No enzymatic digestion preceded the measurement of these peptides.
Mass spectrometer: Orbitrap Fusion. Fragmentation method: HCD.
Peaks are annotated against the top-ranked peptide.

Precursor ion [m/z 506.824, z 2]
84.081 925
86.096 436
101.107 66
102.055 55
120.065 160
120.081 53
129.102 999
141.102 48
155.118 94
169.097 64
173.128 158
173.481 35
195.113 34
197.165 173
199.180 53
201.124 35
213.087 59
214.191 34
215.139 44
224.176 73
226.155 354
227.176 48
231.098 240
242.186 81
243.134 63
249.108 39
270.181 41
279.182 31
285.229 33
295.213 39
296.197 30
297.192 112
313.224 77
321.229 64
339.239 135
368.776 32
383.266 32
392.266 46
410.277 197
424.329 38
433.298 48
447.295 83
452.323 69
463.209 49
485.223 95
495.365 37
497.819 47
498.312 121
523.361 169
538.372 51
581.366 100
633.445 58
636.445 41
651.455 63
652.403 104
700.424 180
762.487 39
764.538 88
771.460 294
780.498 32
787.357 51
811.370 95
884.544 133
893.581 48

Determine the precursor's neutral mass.
1011.633 Da, where the mass equals 2 times (m/z − 1.00728).

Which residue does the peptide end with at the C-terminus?
Threonine (T)

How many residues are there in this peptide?
It contains 9 residues.

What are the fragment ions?
y1	120.065
y2	249.108
y6	700.424
y7	771.460
y8	884.544
b2	242.186
b3	313.224
b4	410.277
b5	538.372
b6	651.455
b7	764.538
b8	893.581
b8 2+	447.295
y1-H2O	102.055
y2-H2O	231.098
b2-H2O	224.176
b3-H2O	295.213
b3-NH3	296.197
b4-H2O	392.266
b6-H2O	633.445
a1	101.107
a2	214.191
a3	285.229
parent-H2O 2+	497.819
parent-NH3 2+	498.312
int APK	297.192
int PKI	339.239
int PKII	452.323
int PKIIE	581.366
imm. K-NH3	84.081
imm. L/I	86.096

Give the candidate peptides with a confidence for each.
KIAPKIIET
Conf.: almost certain

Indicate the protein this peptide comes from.
WASH complex subunit 4 (WASHC4, Q2M389), residues 173 to 181.

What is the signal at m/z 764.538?
The peak at m/z 764.538 is assigned to b7, which represents the first 7 residues (KIAPKII), charge 1+.

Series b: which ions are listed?
b2, b3, b4, b5, b6, b7 and b8.

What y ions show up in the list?
y1, y2, y6, y7 and y8.